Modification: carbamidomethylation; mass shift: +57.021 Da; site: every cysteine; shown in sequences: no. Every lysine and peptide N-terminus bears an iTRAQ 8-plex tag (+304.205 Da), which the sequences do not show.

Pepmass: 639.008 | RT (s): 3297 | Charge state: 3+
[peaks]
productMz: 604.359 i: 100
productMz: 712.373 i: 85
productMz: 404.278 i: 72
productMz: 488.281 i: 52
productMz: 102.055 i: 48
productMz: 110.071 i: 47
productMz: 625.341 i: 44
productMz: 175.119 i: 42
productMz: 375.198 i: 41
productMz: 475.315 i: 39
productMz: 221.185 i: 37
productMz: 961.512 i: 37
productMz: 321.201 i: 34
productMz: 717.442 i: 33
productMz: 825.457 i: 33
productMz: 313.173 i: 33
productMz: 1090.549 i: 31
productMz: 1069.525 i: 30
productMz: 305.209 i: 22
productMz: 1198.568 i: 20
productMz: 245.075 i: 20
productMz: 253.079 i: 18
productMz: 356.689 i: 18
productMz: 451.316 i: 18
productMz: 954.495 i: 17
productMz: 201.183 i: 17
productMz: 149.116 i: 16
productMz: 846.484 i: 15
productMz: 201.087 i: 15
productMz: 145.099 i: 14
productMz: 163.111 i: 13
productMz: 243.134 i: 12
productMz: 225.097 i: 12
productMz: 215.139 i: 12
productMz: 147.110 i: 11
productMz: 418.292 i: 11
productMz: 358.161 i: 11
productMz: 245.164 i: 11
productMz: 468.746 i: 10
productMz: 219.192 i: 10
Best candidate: VAELEDELSHLAER
P(correct): 99%
Competing matches: none found
Modified residues: only the fixed ones | Organism: Penaeus vannamei | Measured neutral mass: 1914.002 Da | Stretches of unproven order: A12-E13
Marked peaks: immonium E (102.055) | immonium H (110.071) | y1 (175.119) | internal AE (201.087) | internal EL-CO (215.139) | internal SH (225.097) | internal EL (243.134) | internal ED (245.075) | whole tag (305.209) | y5²⁺ (313.173) | y6²⁺ (356.689) | internal LED (358.161) | y3 (375.198) | b1 (404.278) | y8-H2O²⁺ (468.746) | b2 (475.315) | y4 (488.281) | b3 (604.359) | y5 (625.341) | y6 (712.373) | b4 (717.442) | y7 (825.457) | b5 (846.484) | y8 (954.495) | b6 (961.512) | y9 (1069.525) | b7 (1090.549) | y10 (1198.568)

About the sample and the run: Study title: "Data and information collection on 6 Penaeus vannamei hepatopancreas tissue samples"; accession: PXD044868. Sample source (organism): Penaeus vannamei. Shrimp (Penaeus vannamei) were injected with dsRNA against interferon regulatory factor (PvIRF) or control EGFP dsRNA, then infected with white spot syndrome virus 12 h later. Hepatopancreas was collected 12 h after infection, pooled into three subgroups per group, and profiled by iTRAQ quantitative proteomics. Experimental condition: material: hepatopancreas; treatment: white spot syndrome virus infection; time: 12 h post infection. Enzyme used for proteolysis: trypsin. Run on Q Exactive HF.